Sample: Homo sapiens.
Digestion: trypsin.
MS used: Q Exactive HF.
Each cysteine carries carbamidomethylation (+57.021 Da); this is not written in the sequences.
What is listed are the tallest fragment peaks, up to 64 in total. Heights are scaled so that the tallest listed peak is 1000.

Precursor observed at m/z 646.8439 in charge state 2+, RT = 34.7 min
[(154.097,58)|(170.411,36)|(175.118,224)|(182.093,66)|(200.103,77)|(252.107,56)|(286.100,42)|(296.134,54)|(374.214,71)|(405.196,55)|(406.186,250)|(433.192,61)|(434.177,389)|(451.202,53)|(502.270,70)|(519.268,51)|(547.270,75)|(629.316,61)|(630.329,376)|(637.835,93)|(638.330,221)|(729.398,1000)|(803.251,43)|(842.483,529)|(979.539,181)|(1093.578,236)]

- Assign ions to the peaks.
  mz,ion
729.398,y6
842.483,y7
434.177,b4-NH3
630.329,y5
1093.578,y9
175.118,y1
638.330,prec-NH3++
979.539,y8
637.835,prec-H2O++
200.103,b2
374.214,y3
502.270,y4
182.093,b2-H2O
433.192,b4-H2O
252.107,internal-NH
296.134,b3-H2O
451.202,b4

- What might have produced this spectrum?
  QANHIVQQAQR, almost certain, 99%

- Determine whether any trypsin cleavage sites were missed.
  There are none.

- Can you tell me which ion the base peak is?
  mz=729.398; ion=y6; description=the last 6 residues (VQQAQR), charge 1+

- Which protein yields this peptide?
  Pleckstrin homology-like domain family B member 2 (PHLDB2, Q86SQ0), residues 771 to 781.